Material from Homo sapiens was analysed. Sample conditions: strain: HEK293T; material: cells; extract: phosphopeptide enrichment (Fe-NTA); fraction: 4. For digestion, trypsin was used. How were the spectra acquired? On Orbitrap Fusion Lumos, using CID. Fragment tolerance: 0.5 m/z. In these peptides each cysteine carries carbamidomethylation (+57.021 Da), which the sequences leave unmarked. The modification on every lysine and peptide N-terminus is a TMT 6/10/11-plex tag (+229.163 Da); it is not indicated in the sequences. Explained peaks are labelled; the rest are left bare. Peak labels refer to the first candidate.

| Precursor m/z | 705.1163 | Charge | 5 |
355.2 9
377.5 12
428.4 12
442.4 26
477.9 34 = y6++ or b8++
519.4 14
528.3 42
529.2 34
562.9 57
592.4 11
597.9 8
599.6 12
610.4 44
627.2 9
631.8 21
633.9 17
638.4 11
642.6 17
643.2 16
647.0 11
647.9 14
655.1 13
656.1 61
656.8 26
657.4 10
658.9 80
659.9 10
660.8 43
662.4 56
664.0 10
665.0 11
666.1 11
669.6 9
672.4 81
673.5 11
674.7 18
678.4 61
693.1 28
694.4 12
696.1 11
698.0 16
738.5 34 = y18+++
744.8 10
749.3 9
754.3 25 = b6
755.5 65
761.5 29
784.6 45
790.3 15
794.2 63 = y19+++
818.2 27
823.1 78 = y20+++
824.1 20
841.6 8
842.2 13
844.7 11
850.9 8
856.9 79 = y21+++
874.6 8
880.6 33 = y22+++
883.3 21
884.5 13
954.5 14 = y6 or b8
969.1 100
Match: VAEPGAEATSS(ph)TGEES(ph)GSEHPPAVPMHNK [very low] or VAEPGAEATS(ph)STGEES(ph)GSEHPPAVPMHNK [very low] or VAEPGAEATSS(ph)TGEESGS(ph)EHPPAVPMHNK [very low] or VAEPGAEATSSTGEES(ph)GS(ph)EHPPAVPMHNK [very low]
Precursor neutral mass: 3520.545 Da